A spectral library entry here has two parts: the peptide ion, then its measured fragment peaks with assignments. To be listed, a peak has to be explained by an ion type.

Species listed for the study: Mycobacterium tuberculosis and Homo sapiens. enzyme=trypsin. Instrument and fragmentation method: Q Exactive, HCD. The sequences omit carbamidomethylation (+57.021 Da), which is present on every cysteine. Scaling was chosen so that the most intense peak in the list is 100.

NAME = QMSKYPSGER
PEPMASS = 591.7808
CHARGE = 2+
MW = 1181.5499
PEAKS
101.071/5 [a1] 158.092/6 [y1-NH3] 167.081/29 [internal PS-H2O] 175.118/27 [y1] 185.092/6 [internal PS]
198.123/7 [internal SK-H2O] 216.134/28 [internal SK] 232.111/9 [a2] 242.094/15 [b2-H2O] 260.107/9 [b2]
329.128/7 [b3-H2O] 361.184/8 [y3] 448.211/9 [y4] 527.256/5 [y5-H2O] 528.242/12 [y5-NH3]
545.266/100 [y5] 582.776/19 [p-H2O++] 621.269/13 [b5-NH3] 691.310/6 [y6-NH3] 708.329/44 [y6]
836.421/14 [y7] 923.456/43 [y8]
//
Confidence: confident, 99%